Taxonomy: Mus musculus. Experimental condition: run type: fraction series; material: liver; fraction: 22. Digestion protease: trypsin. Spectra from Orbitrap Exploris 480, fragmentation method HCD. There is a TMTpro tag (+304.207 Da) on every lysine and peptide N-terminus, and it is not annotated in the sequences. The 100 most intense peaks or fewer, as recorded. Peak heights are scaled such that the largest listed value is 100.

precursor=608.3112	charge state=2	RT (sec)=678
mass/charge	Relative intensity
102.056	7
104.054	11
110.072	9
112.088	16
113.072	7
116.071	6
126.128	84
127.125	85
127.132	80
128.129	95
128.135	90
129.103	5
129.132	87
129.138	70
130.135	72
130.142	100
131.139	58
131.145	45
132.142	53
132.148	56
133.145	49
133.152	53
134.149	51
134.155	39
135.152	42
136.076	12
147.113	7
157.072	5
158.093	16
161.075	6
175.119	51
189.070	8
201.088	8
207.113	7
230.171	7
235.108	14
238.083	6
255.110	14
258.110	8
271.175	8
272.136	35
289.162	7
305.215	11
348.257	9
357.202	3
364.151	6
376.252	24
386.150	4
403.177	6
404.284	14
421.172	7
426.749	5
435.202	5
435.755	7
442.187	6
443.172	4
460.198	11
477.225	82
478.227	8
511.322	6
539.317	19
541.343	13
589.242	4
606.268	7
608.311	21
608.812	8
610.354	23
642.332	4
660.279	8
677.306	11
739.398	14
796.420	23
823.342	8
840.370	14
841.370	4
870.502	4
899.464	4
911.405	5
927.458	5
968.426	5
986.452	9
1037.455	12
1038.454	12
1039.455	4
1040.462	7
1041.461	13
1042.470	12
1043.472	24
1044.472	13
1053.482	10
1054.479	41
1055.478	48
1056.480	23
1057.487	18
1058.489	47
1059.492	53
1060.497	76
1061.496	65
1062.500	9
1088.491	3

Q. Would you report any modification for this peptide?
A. No modification to report.

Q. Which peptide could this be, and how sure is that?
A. AYAEGMNR - near certain, 99%

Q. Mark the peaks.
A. imm. E at 102.056; imm. M at 104.054; imm. R-NH3 at 112.088; reporter at 126.128; reporter at 127.125; reporter at 127.132; reporter at 128.129; reporter at 128.135; reporter at 129.132; reporter at 129.138; reporter at 130.135; reporter at 130.142; reporter at 131.139; reporter at 131.145; reporter at 132.142; reporter at 132.148; reporter at 133.145; reporter at 133.152; reporter at 134.149; reporter at 134.155; reporter at 135.152; imm. Y at 136.076; y1-NH3+ at 158.093; y1+ at 175.119; int. AEG at 258.110; y2-NH3+ at 272.136; y2+ at 289.162; whole tag at 305.215; a1+ at 348.257; int. YAE at 364.151; b1+ at 376.252; y3-NH3+ at 403.177; int. YAEG at 421.172; y4-NH3+ at 460.198; y4+ at 477.225; y4+ 13C at 478.227; a2+ at 511.322; b2+ at 539.317; y5-NH3+ at 589.242; y5+ at 606.268; p++ at 608.311; p++ 13C at 608.812; b3+ at 610.354; y6-NH3+ at 660.279; y6+ at 677.306; b4+ at 739.398; b5+ at 796.420; y7-NH3+ at 823.342; y7+ at 840.370; y7+ 13C at 841.370; a6+ at 899.464; b6+ at 927.458

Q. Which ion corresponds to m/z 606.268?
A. The ion y5+ accounts for m/z 606.268: the last 5 residues (EGMNR), charge 1+.